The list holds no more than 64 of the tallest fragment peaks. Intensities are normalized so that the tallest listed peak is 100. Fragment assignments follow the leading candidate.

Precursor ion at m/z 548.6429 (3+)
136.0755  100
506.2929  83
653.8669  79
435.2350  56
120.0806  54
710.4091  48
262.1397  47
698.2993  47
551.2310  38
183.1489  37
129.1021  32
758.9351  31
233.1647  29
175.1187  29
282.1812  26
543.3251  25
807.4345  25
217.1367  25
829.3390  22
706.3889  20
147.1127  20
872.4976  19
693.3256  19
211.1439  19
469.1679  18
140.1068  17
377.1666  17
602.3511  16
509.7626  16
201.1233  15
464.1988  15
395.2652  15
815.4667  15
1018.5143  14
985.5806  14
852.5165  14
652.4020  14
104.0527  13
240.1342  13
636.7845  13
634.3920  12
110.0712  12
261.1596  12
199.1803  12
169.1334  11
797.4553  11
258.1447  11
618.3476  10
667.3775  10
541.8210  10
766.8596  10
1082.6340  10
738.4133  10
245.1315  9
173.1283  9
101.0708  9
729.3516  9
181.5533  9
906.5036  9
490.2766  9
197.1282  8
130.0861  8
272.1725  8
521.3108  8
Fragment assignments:
136.0755: immonium Y
175.1187: y1
272.1725: y2
543.3251: y4
667.3775: b7
706.3889: y5
738.4133: b8
807.4345: y6
906.5036: y7
Rank 1: TPALVNAAVTYSK[+56.0262]PR
Confidence: 0.75
Alternatives: none

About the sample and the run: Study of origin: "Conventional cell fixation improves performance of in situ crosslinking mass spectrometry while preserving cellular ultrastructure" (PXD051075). The study covers Escherichia coli and Homo sapiens. Sample conditions: strain: A549; material: cells; treatment: no fixation; dose: 1 mM labeling reagent; time: 30 min labeling; medium: Ham's F-12K with 10% FBS. Peptides were produced with trypsin as the protease. MS/MS on Orbitrap Eclipse, fragmentation by HCD.